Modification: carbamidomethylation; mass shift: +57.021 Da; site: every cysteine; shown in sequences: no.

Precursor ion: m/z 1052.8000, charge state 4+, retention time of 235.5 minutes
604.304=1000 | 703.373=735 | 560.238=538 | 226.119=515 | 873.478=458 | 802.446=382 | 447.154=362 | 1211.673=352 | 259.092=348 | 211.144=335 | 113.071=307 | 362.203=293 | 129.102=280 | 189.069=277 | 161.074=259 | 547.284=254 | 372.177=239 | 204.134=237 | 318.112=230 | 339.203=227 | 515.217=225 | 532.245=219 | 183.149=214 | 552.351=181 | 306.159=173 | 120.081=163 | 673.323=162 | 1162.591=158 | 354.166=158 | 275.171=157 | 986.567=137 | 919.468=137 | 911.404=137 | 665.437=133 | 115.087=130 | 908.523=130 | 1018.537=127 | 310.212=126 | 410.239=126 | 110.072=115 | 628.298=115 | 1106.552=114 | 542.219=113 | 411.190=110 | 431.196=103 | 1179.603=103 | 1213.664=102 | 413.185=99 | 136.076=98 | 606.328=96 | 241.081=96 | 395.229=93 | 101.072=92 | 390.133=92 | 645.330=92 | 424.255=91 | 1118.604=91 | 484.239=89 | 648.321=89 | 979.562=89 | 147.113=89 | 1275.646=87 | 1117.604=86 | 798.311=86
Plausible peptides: {"GMEELIPLVNKLQDAFSSIGQSCHLDLPQIAVVGGQSAGK at M+1": "probable, 85%"}
PTMs: only the fixed ones
Intensity explained: 76%
From protein: Dynamin-2 (DNM2, P50570)
Protein positions: 5-44
Order not fixed by the main ion series: G1-M2, P7-S22, C23-L27, P28-Q29, G35-Q36
Identified fragments: 101.072 = immonium Q | 110.072 = immonium H | 120.081 = immonium F | 129.102 = y1-H2O | 147.113 = y1 | 161.074 = a2 | 183.149 = int. IP-CO | 189.069 = b2 | 204.134 = y2 | 211.144 = int. IP | 226.119 = int. PQ | 241.081 = int. EE-H2O | 259.092 = int. EE | 275.171 = y3 | 310.212 = int. PLV | 318.112 = b3 | 339.203 = int. LPQ | 354.166 = int. EEL-H2O | 362.203 = y4 | 372.177 = int. EEL | 390.133 = int. MEE | 410.239 = int. PQIA | 424.255 = int. PLVN | 447.154 = b4 | 532.245 = a5 | 547.284 = y6 | 552.351 = int. PLVNK | 560.238 = b5 | 604.304 = y7 | 645.330 = a6 | 665.437 = int. PLVNKL | 673.323 = b6 | 703.373 = y8 | 802.446 = y9 | 873.478 = y10 | 986.567 = y11 | 1179.603 = b22++ | 1211.673 = y13

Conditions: The sample derives from Homo sapiens. Experimental condition: material: peripheral blood mononuclear cells; treatment: untreated control; extract: nuclear proteins; method: Q Exactive LC-MS/MS. The protease here was trypsin. These are HCD spectra.